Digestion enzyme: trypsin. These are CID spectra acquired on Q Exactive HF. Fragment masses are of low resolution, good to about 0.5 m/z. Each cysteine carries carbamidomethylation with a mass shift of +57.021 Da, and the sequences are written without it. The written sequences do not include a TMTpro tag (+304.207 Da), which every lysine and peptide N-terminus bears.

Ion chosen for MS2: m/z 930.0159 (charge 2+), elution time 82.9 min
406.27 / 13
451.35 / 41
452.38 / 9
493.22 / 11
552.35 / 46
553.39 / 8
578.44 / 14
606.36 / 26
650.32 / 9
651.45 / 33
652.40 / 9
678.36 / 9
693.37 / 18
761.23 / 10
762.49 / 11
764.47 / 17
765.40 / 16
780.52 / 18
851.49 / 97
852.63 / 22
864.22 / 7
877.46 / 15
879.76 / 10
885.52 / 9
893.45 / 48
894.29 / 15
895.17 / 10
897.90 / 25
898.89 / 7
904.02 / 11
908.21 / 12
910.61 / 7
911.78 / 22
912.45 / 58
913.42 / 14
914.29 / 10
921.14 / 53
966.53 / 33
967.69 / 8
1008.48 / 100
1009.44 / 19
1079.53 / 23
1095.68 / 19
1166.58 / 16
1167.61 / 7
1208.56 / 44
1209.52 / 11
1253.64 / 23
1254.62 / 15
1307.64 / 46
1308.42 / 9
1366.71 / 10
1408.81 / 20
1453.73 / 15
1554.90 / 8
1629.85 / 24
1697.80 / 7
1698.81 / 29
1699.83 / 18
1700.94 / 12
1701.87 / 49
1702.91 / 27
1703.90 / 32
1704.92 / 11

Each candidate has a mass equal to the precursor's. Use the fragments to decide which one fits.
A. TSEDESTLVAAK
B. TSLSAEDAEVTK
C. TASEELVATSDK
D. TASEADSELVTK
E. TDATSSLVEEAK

B

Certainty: high
Labelled peaks:
406.27 b1+
451.35 y1+
452.38 y1+ 13C
493.22 b2+
552.35 y2+
553.39 y2+ 13C
578.44 a3+
606.36 b3+
651.45 y3+
652.40 y3+ 13C
693.37 b4+
762.49 y4-H2O+
764.47 b5+
780.52 y4+
851.49 y5+
852.63 y5+ 13C
893.45 b6+
894.29 b6+ 13C
921.14 p-H2O++
966.53 y6+
967.69 y6+ 13C
1008.48 b7+
1009.44 b7+ 13C
1079.53 b8+
1095.68 y7+
1166.58 y8+
1167.61 y8+ 13C
1208.56 b9+
1209.52 b9+ 13C
1253.64 y9+
1254.62 y9+ 13C
1307.64 b10+
1366.71 y10+
1408.81 b11+
1453.73 y11+